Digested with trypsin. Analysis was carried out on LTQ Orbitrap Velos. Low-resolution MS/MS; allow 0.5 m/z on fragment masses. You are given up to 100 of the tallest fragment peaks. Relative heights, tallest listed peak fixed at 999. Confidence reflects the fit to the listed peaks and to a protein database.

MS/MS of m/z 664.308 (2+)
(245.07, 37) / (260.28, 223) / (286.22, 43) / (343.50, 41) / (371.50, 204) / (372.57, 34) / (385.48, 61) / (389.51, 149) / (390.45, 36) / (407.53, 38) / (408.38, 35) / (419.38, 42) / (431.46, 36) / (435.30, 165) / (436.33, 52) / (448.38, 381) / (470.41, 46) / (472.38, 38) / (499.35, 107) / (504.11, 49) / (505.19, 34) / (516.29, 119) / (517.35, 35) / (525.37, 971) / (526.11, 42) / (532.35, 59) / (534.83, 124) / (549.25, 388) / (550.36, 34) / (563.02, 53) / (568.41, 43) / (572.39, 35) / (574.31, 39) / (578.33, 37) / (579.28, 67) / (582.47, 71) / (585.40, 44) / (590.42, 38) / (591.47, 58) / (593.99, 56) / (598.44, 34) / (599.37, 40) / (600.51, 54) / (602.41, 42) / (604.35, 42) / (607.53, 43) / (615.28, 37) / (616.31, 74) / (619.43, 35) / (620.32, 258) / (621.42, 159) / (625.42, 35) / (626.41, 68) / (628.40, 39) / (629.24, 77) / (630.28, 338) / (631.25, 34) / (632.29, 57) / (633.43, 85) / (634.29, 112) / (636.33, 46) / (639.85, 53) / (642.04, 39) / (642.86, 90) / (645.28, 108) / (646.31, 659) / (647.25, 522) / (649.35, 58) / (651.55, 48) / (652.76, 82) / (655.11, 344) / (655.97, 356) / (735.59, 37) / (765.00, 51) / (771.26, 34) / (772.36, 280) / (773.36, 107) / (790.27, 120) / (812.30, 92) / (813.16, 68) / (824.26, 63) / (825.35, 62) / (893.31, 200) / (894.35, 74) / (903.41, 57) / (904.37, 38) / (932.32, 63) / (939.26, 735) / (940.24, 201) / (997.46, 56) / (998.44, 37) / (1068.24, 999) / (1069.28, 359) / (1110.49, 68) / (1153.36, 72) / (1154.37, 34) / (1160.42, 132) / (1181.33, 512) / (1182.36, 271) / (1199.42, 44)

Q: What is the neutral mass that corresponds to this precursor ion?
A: From (m/z − 1.00728) × 2 we get 1326.601 Da.

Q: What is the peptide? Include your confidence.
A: YDRPEYDELK - fairly confident, 90%

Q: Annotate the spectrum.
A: 260.28 [y_2], 893.31 [y_7], 525.37 [y_8 2+], 435.30 [b_3], 824.26 [b_6], 939.26 [b_7], 1068.24 [b_8], 534.83 [b_8 2+], 1181.33 [b_9], 516.29 [y_8-H2O 2+], 655.11 [precursor-H2O 2+], 436.33 [b_3 isotope], 894.35 [y_7 isotope], 940.24 [b_7 isotope], 1069.28 [b_8 isotope], 1182.36 [b_9 isotope]

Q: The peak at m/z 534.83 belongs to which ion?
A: At m/z 534.83 the ion is b_8 2+, which denotes the first 8 residues (YDRPEYDE), charge 2+.

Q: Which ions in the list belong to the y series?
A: y2, y7 and y8.

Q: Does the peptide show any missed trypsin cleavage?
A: There are none.